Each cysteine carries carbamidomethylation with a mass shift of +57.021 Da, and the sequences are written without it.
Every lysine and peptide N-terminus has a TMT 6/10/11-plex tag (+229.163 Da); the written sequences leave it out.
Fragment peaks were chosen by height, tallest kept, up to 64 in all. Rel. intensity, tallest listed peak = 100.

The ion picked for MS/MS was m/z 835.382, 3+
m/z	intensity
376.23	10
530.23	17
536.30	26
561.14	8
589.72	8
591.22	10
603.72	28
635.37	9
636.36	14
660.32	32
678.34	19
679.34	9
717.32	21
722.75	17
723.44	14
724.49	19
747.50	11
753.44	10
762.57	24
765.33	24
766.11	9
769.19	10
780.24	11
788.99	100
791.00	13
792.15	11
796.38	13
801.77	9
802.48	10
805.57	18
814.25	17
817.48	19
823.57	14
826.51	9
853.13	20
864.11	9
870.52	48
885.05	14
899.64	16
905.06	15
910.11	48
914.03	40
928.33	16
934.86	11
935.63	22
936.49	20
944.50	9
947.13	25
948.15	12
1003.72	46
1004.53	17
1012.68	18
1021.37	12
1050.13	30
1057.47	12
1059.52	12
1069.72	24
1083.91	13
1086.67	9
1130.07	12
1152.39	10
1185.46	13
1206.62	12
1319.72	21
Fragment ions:
  591.22 y5
  660.32 b10++
  678.34 y6
  679.34 y6 M+1
  717.32 b5
  724.49 b11++
  765.33 y7
  788.99 b12++
  870.52 b13++
  905.06 b14-H2O++
  914.03 b14++
  928.33 y8
  944.50 b7
  1012.68 b16-H2O++
  1050.13 b17++
  1057.47 y9
  1059.52 b8
  1130.07 b18++
  1185.46 y10
  1206.62 b9
  1319.72 b10
Sequence: AACGQLNDFLQEYSSQGCQV - confident
Modifications: only the fixed ones
Elemental formula: C102[13C]4H163N28[15N]O37S2
Monoisotopic mass: 2503.1311 Da
Bond coverage: 12 of 19
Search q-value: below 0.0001
Measured neutral mass: 2503.124 Da

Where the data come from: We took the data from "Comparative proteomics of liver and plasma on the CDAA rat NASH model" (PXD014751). The sample is from Rattus norvegicus. Liver homogenised, or plasma depleted of six abundant proteins; SDS denaturation, TCEP/iodoacetamide, acetone precipitation, trypsin/LysC digest, TMT labelling, high-pH reversed-phase fractionation into 8 fractions; nanoLC C18 75 cm, Orbitrap Fusion Lumos SPS-MS3. Conditions of this sample: strain: Han Wistar (RjHan:WI); time: 12 weeks on diet; diet: CDAA and CSAA animals mixed in one TMT plex. Peptides were generated by digestion with trypsin. Spectra were recorded on Orbitrap Fusion Lumos using CID fragmentation. Fragment tolerance: 0.5 m/z.